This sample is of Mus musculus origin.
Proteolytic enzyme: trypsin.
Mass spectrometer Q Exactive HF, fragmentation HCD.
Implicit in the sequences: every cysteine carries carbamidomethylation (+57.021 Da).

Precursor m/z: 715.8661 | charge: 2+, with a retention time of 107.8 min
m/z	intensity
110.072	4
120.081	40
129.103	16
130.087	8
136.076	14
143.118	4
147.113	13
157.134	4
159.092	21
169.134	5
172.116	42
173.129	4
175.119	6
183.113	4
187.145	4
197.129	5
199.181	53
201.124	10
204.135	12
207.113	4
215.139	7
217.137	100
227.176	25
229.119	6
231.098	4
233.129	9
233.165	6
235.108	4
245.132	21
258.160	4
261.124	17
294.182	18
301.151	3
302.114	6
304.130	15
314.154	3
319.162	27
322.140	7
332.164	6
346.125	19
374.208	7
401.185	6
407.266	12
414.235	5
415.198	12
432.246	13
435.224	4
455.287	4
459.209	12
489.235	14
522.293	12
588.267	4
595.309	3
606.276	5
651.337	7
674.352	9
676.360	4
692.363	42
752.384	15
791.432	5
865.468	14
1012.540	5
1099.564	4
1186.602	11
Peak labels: y1 +K 147.11 | y2 +F 294.18 | y3 +L 407.27 | y4 +D 522.29 | y5 +E 651.34 | y6 +T 752.38 | y7 +L 865.47 | y8 +F 1012.54 | y9 +S 1099.56 | y10 +S 1186.60 | b2 +ML 245.13 | b3 +S 332.16 | y1-H2O 129.10 | y1-NH3 130.09 | b3-H2O 314.15 | b4-H2O 401.19 | a2 217.14 | SSF-H2O internal 304.13 | SSF internal 322.14 | TED internal 346.13 | LSSF internal 435.22 | LTED internal 459.21 | Imm-F 120.08
Candidate sequences:
1) MLSSFLTEDLFK, high, 99%
Error: +0.9 ppm; Explained intensity: 46%; Bonds covered: 10 of 11; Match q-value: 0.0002; Source protein: Aminopeptidase N (Anpep, P97449); Position in protein: 485-496; Taxon: Mus musculus; Order taken from the database: M1-L2